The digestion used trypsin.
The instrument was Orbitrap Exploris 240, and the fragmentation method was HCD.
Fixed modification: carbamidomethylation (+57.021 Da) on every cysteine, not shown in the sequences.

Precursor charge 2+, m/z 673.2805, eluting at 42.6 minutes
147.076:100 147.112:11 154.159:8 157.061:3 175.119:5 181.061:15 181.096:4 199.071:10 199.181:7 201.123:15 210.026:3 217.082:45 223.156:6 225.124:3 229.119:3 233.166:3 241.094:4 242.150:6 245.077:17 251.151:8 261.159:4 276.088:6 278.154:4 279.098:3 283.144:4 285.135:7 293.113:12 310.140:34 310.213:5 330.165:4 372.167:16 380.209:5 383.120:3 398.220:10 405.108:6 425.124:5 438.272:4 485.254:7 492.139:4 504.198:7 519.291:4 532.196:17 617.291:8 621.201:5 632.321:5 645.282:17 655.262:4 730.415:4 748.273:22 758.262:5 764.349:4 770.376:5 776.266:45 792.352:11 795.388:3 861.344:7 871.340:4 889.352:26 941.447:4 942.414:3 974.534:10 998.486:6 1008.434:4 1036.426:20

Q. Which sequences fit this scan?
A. DECSFHIFYQ
Chance of being right: 99%

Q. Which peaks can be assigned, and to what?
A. y1 at 147.076, y2 at 310.140, y7 at 941.447, b2 at 245.077, b3 at 405.108, b4 at 492.139, b6 at 776.266, b7 at 889.352, b8 at 1036.426, y2-NH3 at 293.113, b5-H2O at 621.201, b6-H2O at 758.262, b7-H2O at 871.340, a2 at 217.082, a6 at 748.273, internal HI-CO at 223.156, internal IF-CO at 233.166, internal HI at 251.151, internal IF at 261.159, internal FH at 285.135, internal SFH at 372.167, internal FHI at 398.220, internal SFHI at 485.254, internal CSFH at 532.196

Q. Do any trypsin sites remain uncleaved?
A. Missed sites: 0.

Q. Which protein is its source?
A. Myosin-14 (MYH14, Q7Z406), residues 297 to 306.

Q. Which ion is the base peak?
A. The identity of the m/z 147.076 peak is y1: the last residue (Q), charge 1+.